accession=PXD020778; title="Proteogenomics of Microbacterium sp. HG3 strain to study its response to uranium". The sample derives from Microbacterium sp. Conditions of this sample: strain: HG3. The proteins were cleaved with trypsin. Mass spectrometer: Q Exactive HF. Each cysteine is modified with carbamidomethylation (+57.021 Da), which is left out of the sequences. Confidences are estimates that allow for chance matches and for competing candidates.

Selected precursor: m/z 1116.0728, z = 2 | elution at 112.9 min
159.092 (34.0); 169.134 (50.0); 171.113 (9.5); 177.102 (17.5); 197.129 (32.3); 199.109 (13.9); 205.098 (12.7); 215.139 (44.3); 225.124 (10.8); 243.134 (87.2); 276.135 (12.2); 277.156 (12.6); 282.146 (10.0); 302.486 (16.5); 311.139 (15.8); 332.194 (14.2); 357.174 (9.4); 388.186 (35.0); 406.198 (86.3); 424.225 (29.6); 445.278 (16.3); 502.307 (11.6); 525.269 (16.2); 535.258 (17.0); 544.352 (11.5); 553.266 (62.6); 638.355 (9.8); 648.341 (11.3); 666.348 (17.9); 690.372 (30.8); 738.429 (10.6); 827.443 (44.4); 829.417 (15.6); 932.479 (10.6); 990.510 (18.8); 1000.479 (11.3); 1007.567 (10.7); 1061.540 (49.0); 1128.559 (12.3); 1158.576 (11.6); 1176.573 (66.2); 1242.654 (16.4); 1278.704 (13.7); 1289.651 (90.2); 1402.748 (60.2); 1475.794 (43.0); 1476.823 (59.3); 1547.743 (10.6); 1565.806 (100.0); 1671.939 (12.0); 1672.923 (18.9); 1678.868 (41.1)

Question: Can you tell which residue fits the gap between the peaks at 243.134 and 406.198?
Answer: Peak-to-peak difference 163.064; matches tyrosine (Y), residue mass 163.063.

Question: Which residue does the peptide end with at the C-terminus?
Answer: That is lysine (K).

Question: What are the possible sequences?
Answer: ELYFIYLLDAYHSTGIGQK 99%

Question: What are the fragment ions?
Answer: 171.11 -> int GI, 215.14 -> a2, 225.12 -> b2-H2O, 243.13 -> b2, 277.16 -> int LY, 311.14 -> int YF, 332.19 -> y3, 388.19 -> b3-H2O, 406.20 -> b3, 424.23 -> int LYF, 445.28 -> y4, 502.31 -> y5, 525.27 -> a4, 535.26 -> b4-H2O, 553.27 -> b4, 638.36 -> a5, 648.34 -> b5-H2O, 666.35 -> b5, 690.37 -> y7, 827.44 -> y8, 829.42 -> b6, 990.51 -> y9, 1061.54 -> y10, 1158.58 -> y11-H2O, 1176.57 -> y11, 1289.65 -> y12, 1402.75 -> y13, 1565.81 -> y14, 1678.87 -> y15